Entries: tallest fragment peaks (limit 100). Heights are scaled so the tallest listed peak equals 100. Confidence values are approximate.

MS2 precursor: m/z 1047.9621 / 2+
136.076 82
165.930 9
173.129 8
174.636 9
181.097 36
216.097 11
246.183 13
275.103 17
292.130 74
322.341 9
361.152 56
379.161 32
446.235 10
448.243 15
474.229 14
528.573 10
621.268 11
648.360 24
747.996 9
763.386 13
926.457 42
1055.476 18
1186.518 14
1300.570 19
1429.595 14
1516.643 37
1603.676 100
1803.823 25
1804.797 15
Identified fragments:
* 136.076 = imm. Y
* 216.097 = internal QS
* 246.183 = y2+
* 275.103 = b2-NH3+
* 292.130 = b2+
* 361.152 = b3-H2O+
* 379.161 = b3+
* 448.243 = y4+
* 474.229 = b4-H2O+
* 648.360 = y6+
* 763.386 = y7+
* 926.457 = y8+
* 1055.476 = y9+
* 1186.518 = y10+
* 1300.570 = y11+
* 1429.595 = y12+
* 1516.643 = y13+
* 1603.676 = y14+
* 1803.823 = y16+
Candidate peptides:
  YQSISSENMEYDSLSDVK (confidence 0.99)
Modifications: none
Theoretical neutral mass: 2093.9099 Da
Matched intensity: 83%
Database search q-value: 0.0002
Source protein: Uncharacterized protein LOC113500641 isoform X1 (LOC113500641, A0A7E5WAS5)
Residues: 598-615
Species: Trichoplusia ni
Measured neutral mass: 2093.910 Da
Residues whose order the peaks leave open: Y1-Q2, S13-L14, S15-D16, V17-K18

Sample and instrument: Species in the dataset: Spodoptera frugiperda and Trichoplusia ni. Conditions of this sample: strain: High Five; material: cells; extract: tryptic peptides, high pH reversed-phase prefractionated; method: MaxQuant Andromeda peak list, HCD FTMS. Cleaved with trypsin. The peak lists were processed by MaxQuant, which moves fragments of known charge to their 1+ m/z.